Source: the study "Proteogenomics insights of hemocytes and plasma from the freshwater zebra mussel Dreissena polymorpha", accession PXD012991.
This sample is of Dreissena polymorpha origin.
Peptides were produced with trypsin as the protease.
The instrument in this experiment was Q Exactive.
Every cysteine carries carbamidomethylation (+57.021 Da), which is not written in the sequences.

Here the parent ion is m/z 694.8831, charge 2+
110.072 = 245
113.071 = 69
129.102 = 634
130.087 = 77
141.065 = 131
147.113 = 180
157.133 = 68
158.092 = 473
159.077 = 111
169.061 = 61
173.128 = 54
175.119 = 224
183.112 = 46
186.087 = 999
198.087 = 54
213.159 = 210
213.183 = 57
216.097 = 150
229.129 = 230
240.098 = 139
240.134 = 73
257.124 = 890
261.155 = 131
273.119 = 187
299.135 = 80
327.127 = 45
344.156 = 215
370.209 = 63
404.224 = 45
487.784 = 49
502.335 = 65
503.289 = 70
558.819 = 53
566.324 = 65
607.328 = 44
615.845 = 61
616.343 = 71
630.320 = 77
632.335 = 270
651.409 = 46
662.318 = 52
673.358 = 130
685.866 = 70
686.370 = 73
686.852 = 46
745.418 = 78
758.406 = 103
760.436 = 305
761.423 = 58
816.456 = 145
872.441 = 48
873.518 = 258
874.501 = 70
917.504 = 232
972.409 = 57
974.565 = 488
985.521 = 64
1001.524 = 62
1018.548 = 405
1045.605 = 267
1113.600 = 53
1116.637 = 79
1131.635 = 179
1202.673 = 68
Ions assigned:
y8 974.57
y1-NH3 158.09
y6 760.44
y5 632.34
y9 1045.61
y7 873.52
y1 175.12
b4 344.16
b3 273.12
b2-H2O 141.07
b2 159.08
y10 1116.64
p-NH3++ 686.37
y11++ isotope 616.34
p-H2O++ 685.87
y4 503.29
b10 985.52
b8-H2O++ 370.21
y11++ 615.85
b11 1113.60
y10++ 558.82
y8++ 487.78
b4-NH3 327.13
y3 404.22
y11-NH3++ 607.33
Leading candidate: SANAATLKEVQTR
Confidence in the match: probable
Mods: none; Chemical formula: C57H101N19O21; Monoisotopic mass: 1387.7419 Da; Explained intensity: 37%; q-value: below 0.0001; From protein: Rho GTPase-activating protein 1 (DPMN_040948, A0A9D4CYK0); Position in protein: 335-347; Organism: Dreissena polymorpha; Order not shown by the fragments: S1-A2
Likely interfering peptide: NAALTTANEKLNK, charge 2, m/z 694.38; its peaks: y1 147.11, b2 186.09, b3 257.12, y2 261.16, y4 502.34, y6 745.42, y7 816.46, y8 917.50, y9 1018.55, y10 1131.64, y11 1202.67